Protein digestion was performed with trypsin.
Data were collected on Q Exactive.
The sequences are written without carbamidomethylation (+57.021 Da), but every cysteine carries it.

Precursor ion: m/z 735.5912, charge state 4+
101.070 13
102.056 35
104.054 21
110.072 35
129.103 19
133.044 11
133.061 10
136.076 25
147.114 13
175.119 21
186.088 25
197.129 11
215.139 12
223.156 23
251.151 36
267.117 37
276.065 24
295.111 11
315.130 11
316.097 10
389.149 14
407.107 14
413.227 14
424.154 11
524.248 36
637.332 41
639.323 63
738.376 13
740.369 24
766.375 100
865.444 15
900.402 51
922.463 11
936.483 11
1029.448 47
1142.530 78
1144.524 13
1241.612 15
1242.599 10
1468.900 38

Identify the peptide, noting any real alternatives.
{"HLGSELEVGQEIDCMVIECTPETHR": "99%"}

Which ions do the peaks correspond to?
175.12: y_1
413.23: y_3
639.32: y_5
740.37: y_6
900.40: y_7
1029.45: y_8
1142.53: y_9
251.15: b_2
524.25: b_5
637.33: b_6
766.38: b_7
865.44: b_8
922.46: b_9
223.16: a_2
738.38: a_7
186.09: int. GQ
276.07: int. DC
315.13: int. GQE
389.15: int. IDC
407.11: int. DCM
101.07: imm Q
102.06: imm E
104.05: imm M
110.07: imm H
133.04: imm C(cam)

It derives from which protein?
Cytidylate kinase (rpsA, A0A0B7GP67, Treponema phagedenis), residues 646 to 670.

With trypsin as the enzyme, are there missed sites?
Missed sites: 0.